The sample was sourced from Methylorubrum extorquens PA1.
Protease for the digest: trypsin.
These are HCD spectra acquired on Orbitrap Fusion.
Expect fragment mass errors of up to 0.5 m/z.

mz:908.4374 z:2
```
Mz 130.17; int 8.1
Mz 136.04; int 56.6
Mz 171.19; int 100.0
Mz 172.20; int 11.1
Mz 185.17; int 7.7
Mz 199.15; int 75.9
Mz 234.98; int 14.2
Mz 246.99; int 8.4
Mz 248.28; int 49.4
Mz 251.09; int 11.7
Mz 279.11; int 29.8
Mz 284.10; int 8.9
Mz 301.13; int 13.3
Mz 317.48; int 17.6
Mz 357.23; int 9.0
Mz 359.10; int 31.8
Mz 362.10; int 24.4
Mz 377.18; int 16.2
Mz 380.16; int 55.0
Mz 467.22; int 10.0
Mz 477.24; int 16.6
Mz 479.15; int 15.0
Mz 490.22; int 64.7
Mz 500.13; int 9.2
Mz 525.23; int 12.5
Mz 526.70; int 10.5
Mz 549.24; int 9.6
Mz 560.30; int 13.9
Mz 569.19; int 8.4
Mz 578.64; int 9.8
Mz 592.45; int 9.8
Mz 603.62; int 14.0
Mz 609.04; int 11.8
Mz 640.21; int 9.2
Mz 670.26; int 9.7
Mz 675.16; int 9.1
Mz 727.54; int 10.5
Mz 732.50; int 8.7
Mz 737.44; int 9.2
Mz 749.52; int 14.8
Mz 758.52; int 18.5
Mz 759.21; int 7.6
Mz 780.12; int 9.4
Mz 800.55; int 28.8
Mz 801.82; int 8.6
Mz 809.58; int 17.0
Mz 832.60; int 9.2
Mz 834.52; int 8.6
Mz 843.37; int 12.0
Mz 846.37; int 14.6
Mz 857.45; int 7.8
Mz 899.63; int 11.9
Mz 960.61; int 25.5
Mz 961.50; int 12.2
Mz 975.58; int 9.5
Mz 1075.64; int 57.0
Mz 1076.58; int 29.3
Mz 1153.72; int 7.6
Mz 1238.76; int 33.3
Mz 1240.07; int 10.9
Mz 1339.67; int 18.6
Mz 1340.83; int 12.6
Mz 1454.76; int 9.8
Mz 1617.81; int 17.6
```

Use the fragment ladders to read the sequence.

Precursor (2+) at m/z 908.4374: neutral mass 1814.860 Da.

The y-ion series, read from the C-terminus, with a start of 19.018 (water plus a proton):
y2 248.28: +229.26 = perhaps D + N, or K/Q + T (order unknown)
y3 377.18: +128.90 = E
y4 490.22: +113.04 = L/I
y5 603.62: +113.40 = L/I
y6 732.50: +128.88 = E
y7 846.37: +113.87 = N
y8 960.61: +114.24 = N
y9 1075.64: +115.03 = D
y10 1238.76: +163.12 = Y
y11 1339.67: +100.91 = T
y12 1454.76: +115.09 = D
y13 1617.81: +163.05 = Y
Gap between the last y ion and the whole peptide (MH+): 198.06 = perhaps P + T, or V + V (order unknown)

b series | from N-terminus | start H+ (1.007):
b2 199.15: +198.14 = perhaps P + T, or V + V (order unknown)
b3 362.10: +162.95 = Y
b4 477.24: +115.14 = D

That gives [gap 198.14]YDTYDNNELLE[gap 229.26]; these steps do not settle the rest. I and L are not distinguished.

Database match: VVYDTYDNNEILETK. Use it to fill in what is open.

VV weighs 198.137, for the gap of 198.14.
TK weighs 229.143, for the gap of 229.26.
Whole peptide: calculated 1814.857 Da, measured 1814.860.

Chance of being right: 0.99
Peak assignments: 248.28 is y2; 377.18 is y3; 490.22 is y4; 603.62 is y5; 732.50 is y6; 846.37 is y7; 960.61 is y8; 1075.64 is y9; 1238.76 is y10; 1339.67 is y11; 670.26 is y11(2+); 1454.76 is y12; 1617.81 is y13; 809.58 is y13(2+); 199.15 is b2; 362.10 is b3; 477.24 is b4; 130.17 is y1-NH3; 800.55 is y13-H2O(2+); 560.30 is b5-H2O; 171.19 is a2; 899.63 is precursor-H2O(2+); 136.04 is imm(Y); 961.50 is y8 13C; 1076.58 is y9 13C; 1340.83 is y11 13C